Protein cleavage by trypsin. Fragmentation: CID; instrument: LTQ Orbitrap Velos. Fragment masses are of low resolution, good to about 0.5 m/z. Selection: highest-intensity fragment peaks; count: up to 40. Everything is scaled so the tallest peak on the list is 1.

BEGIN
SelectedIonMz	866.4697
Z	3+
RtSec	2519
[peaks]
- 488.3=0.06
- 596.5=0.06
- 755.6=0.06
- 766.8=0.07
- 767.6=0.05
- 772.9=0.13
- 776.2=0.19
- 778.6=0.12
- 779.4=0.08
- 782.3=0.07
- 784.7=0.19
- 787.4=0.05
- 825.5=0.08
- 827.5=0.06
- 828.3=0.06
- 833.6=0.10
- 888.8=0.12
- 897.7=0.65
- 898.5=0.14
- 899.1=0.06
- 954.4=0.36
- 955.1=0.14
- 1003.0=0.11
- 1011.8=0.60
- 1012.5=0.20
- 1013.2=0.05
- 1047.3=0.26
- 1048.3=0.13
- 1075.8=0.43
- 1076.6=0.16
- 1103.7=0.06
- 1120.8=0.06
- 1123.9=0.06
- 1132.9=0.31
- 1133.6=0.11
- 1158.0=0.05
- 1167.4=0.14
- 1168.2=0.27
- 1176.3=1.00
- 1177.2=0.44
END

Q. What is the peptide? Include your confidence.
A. VFSNGADLSGVTEEAPLKLSKAVHK [99%]

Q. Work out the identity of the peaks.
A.
488.3  b5-NH3
596.5  y11++
755.6  y22+++
776.2  y14++
784.7  y23+++
787.4  b8-NH3
825.5  y15++
833.6  y24+++
897.7  y17++
954.4  y18++
1011.8  y19++
1047.3  y20++ or b11
1075.8  y21++
1103.7  y10-NH3
1120.8  y10
1132.9  y22++
1158.0  b23++
1176.3  y23++

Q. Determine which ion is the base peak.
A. At m/z 1176.3 the ion is y23++, which denotes the last 23 residues (SNGADLSGVTEEAPLKLSKAVHK), charge 2+.

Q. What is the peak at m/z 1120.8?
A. At m/z 1120.8: y10, corresponding to the last 10 residues (PLKLSKAVHK), charge 1+.

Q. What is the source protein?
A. Alpha-1-antitrypsin (SERPINA1, P01009), residues 335 to 359.